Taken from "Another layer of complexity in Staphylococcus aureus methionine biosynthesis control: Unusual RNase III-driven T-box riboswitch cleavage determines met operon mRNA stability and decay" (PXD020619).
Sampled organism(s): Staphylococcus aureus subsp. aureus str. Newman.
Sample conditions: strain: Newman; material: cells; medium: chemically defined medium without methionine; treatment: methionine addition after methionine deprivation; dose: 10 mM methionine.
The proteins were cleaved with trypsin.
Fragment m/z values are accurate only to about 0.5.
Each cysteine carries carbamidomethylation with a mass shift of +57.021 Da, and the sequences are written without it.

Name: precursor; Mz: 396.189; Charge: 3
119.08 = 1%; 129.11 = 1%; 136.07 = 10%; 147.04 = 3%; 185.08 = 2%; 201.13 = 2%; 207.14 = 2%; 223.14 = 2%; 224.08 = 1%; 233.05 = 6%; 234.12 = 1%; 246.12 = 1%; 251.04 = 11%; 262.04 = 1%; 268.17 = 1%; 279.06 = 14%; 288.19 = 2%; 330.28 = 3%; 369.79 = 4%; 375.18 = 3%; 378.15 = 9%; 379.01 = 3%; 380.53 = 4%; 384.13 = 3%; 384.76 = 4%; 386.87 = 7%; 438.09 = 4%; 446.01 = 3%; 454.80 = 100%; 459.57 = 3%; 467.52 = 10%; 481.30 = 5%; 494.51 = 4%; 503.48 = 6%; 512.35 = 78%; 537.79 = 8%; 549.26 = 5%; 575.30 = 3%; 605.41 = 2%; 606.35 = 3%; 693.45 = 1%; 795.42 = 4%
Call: YDIGYHYQK (prob. 0.99)
Modifications: none
Molecular formula: C56H75N13O16
Theoretical neutral mass: 1185.5455 Da
Backbone bonds with an ion: 7 of 8
Protein: Heme oxygenase (staphylobilin-producing) 2 (isdI, A6QDF1)
Residues: 100-108
Organism: Staphylococcus aureus
Residues whose order the peaks leave open: Y7-Q8
Assigned peaks: 136.07 [immonium Y], 147.04 [y1], 251.04 [a2], 279.06 [b2], 288.19 [y4^2], 369.79 [y5^2], 438.09 [y3], 454.80 [y7^2], 512.35 [y8^2], 575.30 [y4], 795.42 [y6]